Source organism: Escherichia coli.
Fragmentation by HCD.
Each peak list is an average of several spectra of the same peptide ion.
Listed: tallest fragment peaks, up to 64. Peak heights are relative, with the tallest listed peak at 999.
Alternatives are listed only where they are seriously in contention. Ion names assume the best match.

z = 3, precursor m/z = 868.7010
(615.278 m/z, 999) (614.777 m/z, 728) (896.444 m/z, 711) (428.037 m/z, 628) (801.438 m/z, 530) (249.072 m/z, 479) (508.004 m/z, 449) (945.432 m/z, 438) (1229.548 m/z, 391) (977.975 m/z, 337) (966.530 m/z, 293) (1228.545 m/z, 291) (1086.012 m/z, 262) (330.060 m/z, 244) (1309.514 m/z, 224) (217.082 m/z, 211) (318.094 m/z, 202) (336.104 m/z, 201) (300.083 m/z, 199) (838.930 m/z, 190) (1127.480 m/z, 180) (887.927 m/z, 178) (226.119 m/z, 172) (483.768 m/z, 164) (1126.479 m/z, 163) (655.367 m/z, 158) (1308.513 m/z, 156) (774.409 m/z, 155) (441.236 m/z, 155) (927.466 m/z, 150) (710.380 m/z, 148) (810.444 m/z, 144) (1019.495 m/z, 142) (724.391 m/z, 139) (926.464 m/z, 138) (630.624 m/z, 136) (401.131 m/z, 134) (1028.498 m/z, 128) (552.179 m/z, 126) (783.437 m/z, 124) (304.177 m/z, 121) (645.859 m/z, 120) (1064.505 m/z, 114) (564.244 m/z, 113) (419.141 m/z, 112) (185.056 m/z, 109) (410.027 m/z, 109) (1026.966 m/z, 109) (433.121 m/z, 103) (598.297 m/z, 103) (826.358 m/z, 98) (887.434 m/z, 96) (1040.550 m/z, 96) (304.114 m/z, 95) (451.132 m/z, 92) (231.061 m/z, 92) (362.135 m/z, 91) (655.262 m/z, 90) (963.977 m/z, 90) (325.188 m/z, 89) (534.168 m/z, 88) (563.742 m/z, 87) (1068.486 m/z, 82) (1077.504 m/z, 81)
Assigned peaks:
217.082 TD internal
226.119 PQ internal
231.061 y2-H2O
249.072 y2
304.114 TDS internal
304.177 b2
318.094 y3-H2O
325.188 PQV internal
336.104 y3
419.141 TDSD internal
433.121 y4-H2O
441.236 b3
451.132 y4
483.768 b9-H3PO4^2+
534.168 y5-H2O
552.179 y5
645.859 b12-H3PO4^2+
655.367 b5
710.380 b13-H3PO4^2+
724.391 b6-H3PO4
774.409 b15-H3PO4^2+
838.930 b16-H3PO4^2+
896.444 b17-H3PO4^2+
945.432 b17^2+
966.530 b9-H3PO4
977.975 b18-H3PO4^2+
1026.966 b18^2+
1028.498 b19-H3PO4^2+
1064.505 b9
1068.486 b19-H2O^2+
1086.012 b20-H3PO4^2+
1126.479 b20-NH3^2+
Best candidate: RFHTLS[+79.9663]GGKPQVEGAEDYTDSDD
Reliability: very likely
Could also be: RFHT[+79.9663]LSGGKPQVEGAEDYTDSDD, long shot
Chemical formula: C106H159N30O45P
Calculated monoisotopic mass: 2603.0813 Da
Cleavages seen: 9 of 22